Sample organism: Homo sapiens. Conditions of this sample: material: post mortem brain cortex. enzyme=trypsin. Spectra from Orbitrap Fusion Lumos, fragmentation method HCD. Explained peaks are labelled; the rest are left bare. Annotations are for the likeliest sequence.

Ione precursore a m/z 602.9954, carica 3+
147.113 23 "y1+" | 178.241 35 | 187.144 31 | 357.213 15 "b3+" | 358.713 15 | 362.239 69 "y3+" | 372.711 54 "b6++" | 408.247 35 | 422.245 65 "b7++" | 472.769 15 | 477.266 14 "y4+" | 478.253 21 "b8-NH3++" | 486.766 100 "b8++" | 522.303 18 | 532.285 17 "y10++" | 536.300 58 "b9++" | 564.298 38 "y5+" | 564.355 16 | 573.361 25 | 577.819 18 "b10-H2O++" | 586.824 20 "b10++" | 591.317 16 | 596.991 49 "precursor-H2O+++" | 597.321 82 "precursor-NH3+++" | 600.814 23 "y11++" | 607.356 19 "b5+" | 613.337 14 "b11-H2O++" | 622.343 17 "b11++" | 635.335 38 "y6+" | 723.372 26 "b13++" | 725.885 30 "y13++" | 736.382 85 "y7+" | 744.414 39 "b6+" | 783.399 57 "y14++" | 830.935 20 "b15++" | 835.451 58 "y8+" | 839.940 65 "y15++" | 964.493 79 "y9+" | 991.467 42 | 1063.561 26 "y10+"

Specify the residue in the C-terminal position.
K = lysine.

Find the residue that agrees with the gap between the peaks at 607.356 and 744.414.
A difference of 137.058 is observed; it matches histidine (H), residue mass 137.059.

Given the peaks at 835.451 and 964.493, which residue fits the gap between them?
The separation is 129.042, consistent with glutamate (E) at residue mass 129.043.

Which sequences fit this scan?
KLDHLHVEVTASN[+0.9840]SKK
Match confidence: 99%

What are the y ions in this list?
y1, y3, y4, y5, y6, y7, y8, y9, y10, y11, y13, y14 and y15.

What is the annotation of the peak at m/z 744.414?
At m/z 744.414: b6+, corresponding to the first 6 residues (KLDHLH), charge 1+.

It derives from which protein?
Inter-alpha-trypsin inhibitor heavy chain H5 (ITIH5, Q86UX2), residues 522 to 537.